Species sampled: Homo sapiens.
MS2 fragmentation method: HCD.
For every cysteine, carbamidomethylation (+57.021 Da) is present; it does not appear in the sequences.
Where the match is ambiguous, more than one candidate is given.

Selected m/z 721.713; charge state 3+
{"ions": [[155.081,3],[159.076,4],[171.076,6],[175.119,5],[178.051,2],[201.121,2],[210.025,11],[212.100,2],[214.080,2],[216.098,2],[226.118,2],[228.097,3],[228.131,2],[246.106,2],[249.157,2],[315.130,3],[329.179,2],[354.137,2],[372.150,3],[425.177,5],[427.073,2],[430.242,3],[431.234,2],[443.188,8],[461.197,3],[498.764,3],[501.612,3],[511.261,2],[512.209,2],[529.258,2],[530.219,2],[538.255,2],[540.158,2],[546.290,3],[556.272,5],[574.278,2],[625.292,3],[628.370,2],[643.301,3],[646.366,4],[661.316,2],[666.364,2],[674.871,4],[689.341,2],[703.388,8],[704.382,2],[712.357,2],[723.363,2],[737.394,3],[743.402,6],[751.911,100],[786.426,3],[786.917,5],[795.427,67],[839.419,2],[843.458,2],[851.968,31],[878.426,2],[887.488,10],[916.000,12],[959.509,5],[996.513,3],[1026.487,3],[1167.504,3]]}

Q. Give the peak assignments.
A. {"y1+": 175.119, "y4+": 430.242, "y12++": 646.366, "y13++": 674.871, "y14++": 703.388, "y15++": 751.911, "y16++": 795.427, "y17++": 851.968, "y18++": 887.488, "y19++": 916.000, "y20++": 959.509, "b2+": 159.076, "b3+": 246.106, "b6+": 461.197, "b7+": 574.278, "b8+": 661.316, "y6-NH3+": 666.364, "y7-NH3+": 737.394, "y15-NH3++": 743.402, "y16-H2O++": 786.426, "y16-NH3++": 786.917, "y17-NH3++": 843.458, "b3-H2O+": 228.097, "b4-H2O+": 315.130, "b5-H2O+": 372.150, "b6-H2O+": 443.188, "b7-H2O+": 556.272, "b8-H2O+": 643.301, "a7+": 546.290, "PG internal": 155.081, "PGG internal": 212.100, "SGA internal": 216.098, "PQ internal": 226.118, "SGAL internal": 329.179}

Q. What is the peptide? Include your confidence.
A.
* TGSSGALSPGGPQAQIAPRPASR (near certain)

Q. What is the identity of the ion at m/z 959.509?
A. Peak at m/z 959.509, assigned y20++: the last 20 residues (SGALSPGGPQAQIAPRPASR), charge 2+.

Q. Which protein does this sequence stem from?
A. EMILIN-1 (EMILIN1, Q9Y6C2), residues 33 to 55.

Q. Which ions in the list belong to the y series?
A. y1, y4, y12, y13, y14, y15, y16, y17, y18, y19 and y20.